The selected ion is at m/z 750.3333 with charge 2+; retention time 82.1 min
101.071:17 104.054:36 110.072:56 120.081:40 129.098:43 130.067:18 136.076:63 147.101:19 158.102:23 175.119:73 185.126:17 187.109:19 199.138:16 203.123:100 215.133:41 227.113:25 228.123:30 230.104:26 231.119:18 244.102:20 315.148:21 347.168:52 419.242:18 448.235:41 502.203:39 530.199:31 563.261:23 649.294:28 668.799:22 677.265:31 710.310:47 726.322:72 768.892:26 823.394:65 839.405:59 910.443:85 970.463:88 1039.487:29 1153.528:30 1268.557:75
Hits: {"YGDGHFITFDGDR": "firm"}
Mods: none | Precursor error: +2.9 ppm | Explained intensity: 38% | Cleavages seen: 6 of 12 | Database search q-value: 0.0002 | Source protein: Mucin-5B (MUC5B, Q9HC84) | Protein positions: 898-910 | Species: Homo sapiens | Measured neutral mass: 1498.652 Da
Peak labels:
101.071 17 ?
104.054 36 ?
110.072 56 Imm-H
120.081 40 Imm-F
129.098 43 ?
130.067 18 ?
136.076 63 Imm-Y
147.101 19 ?
158.102 23 ?
175.119 73 y1
185.126 17 ?
187.109 19 ?
199.138 16 ?
203.123 100 ?
215.133 41 ?
227.113 25 ?
228.123 30 ?
230.104 26 ?
231.119 18 ?
244.102 20 ?
315.148 21 ?
347.168 52 y3
419.242 18 ?
448.235 41 ?
502.203 39 a5
530.199 31 b5
563.261 23 ?
649.294 28 ?
668.799 22 y12^2+
677.265 31 b6
710.310 47 y6
726.322 72 ?
768.892 26 ?
823.394 65 y7
839.405 59 ?
910.443 85 ?
970.463 88 y8
1039.487 29 ?
1153.528 30 ?
1268.557 75 ?

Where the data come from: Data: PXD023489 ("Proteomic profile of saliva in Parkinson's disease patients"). The sample under study is from Homo sapiens. The sample: material: saliva. The digest was prepared with trypsin. MS instrument: Q Exactive.